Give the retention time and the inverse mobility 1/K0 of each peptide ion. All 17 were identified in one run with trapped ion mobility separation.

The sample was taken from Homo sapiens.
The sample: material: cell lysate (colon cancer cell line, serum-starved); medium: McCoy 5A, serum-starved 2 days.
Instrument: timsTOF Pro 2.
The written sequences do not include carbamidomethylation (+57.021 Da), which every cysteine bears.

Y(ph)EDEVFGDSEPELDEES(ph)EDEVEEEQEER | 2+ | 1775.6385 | 74.5 min | 1.421
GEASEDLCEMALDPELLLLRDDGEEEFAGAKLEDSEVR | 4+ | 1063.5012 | 95.0 min | 1.179
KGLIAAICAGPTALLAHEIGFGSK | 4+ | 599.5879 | 84.2 min | 0.867
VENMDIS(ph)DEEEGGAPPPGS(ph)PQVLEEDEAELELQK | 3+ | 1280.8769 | 86.9 min | 1.117
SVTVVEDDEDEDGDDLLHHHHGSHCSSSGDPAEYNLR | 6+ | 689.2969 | 44.0 min | 0.971
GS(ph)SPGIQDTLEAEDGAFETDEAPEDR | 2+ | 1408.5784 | 72.1 min | 1.324
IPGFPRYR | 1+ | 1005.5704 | 60.1 min | 1.064
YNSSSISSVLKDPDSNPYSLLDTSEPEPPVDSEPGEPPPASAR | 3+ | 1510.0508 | 79.5 min | 1.209
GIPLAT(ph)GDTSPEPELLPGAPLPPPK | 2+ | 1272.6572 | 88.2 min | 1.271
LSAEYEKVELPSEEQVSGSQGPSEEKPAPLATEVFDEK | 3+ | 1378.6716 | 68.1 min | 1.185
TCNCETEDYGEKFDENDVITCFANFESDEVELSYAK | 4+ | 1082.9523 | 93.7 min | 0.991
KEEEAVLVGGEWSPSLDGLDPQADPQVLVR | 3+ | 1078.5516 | 84.9 min | 1.071
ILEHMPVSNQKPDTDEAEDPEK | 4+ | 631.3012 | 33.9 min | 0.851
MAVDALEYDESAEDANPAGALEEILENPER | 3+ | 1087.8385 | 97.0 min | 1.062
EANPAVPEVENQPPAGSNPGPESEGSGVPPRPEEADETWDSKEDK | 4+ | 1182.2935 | 51.4 min | 0.977
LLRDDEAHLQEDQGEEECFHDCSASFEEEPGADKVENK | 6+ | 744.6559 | 46.6 min | 0.948
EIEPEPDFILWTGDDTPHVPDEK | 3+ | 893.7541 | 81.6 min | 0.956